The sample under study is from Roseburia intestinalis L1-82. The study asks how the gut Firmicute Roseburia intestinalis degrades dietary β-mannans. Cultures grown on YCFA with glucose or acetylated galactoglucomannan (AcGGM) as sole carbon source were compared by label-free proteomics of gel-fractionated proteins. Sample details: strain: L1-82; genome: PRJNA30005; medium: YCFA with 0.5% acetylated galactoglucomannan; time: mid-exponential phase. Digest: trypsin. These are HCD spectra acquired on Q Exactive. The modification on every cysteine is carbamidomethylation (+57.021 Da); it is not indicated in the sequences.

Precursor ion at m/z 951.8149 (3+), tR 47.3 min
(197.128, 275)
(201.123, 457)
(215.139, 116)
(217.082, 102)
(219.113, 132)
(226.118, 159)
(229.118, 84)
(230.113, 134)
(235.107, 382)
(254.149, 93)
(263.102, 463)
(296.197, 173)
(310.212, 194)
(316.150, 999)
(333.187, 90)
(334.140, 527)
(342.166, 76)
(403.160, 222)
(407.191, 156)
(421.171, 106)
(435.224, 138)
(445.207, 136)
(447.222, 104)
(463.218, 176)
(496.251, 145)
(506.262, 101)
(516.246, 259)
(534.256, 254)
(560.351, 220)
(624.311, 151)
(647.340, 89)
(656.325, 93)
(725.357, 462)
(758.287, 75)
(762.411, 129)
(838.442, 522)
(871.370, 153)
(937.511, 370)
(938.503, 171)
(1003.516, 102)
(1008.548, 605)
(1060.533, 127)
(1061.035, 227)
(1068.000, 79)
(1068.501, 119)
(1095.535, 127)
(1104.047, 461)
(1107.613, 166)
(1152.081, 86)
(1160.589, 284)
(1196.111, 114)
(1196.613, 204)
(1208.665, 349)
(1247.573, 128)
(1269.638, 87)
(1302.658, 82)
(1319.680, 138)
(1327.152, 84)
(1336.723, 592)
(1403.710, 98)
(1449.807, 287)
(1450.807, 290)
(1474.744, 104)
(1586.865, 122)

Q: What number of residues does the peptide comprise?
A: The peptide has 26 residues.

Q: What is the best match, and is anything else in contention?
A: SIDFALSNMSNSHIQTVAVLTQYSAR, probability 99%

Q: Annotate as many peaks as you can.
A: {"int. LT-H2O": 197.128, "b2": 201.123, "int. LT": 215.139, "int. FA": 219.113, "int. ID": 229.118, "int. QT": 230.113, "int. DF-CO": 235.107, "int. DF": 263.102, "b3": 316.150, "y3": 333.187, "int. DFA": 334.140, "a4": 435.224, "b4-H2O": 445.207, "int. IDFA": 447.222, "b4": 463.218, "y4": 496.251, "a5": 506.262, "b5-H2O": 516.246, "b5": 534.256, "y5": 624.311, "b6": 647.340, "y6": 725.357, "y7": 838.442, "y8": 937.511, "y18^2": 1003.516, "y9": 1008.548, "y19^2": 1060.533, "y19^2 isotope": 1061.035, "y20-NH3^2": 1095.535, "y20^2": 1104.047, "y10": 1107.613, "y21-NH3^2": 1152.081, "y21^2": 1160.589, "y22^2": 1196.111, "y22^2 isotope": 1196.613, "y11": 1208.665, "y23^2": 1269.638, "y24^2": 1327.152, "y12": 1336.723, "y13": 1449.807, "y13 isotope": 1450.807, "y14": 1586.865}

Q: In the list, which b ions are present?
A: b2, b3, b4, b5 and b6.

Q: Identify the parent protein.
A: Glucose-1-phosphate adenylyltransferase (glgD, C7G8C4), residues 36 to 61.

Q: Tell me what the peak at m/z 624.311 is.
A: Peak m/z 624.311 -> y5: the last 5 residues (QYSAR), charge 1+.